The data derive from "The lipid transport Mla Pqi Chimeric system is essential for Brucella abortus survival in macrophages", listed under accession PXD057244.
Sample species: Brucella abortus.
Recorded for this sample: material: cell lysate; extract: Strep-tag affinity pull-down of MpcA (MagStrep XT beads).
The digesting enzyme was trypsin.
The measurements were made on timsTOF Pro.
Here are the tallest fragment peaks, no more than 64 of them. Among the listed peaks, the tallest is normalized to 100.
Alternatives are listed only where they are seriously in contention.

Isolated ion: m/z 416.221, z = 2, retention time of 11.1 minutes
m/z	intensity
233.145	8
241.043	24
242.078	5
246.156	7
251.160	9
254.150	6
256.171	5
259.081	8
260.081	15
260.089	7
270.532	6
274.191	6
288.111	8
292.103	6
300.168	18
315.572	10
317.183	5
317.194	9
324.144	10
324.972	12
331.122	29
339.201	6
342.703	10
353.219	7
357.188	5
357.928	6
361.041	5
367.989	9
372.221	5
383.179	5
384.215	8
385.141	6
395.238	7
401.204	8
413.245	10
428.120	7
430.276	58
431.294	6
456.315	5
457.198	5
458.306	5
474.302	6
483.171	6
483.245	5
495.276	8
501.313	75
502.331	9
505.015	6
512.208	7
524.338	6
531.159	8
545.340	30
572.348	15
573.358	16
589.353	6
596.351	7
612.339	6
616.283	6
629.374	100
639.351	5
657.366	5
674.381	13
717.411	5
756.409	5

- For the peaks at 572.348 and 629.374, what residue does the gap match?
  A difference of 57.026 is observed; it matches glycine (G), residue mass 57.021.

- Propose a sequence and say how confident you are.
  DSGAAIAAR
Conf.: 0.99

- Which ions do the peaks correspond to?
  y2+ 246.16 | y3+ 317.19 | y4+ 430.28 | y5+ 501.31 | y5++ 251.16 | y6+ 572.35 | y7+ 629.37 | b3+ 260.09 | b4+ 331.12 | y3-NH3+ 300.17 | y4-NH3+ 413.25 | y7-NH3+ 612.34 | b3-H2O+ 242.08

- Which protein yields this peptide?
  DNA-directed RNA polymerase subunit beta (rpoB, Q57CP8), residues 721 to 729.

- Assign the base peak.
  The peak at m/z 629.374 is y7+: the last 7 residues (GAAIAAR), charge 1+.

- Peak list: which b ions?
  b3 and b4.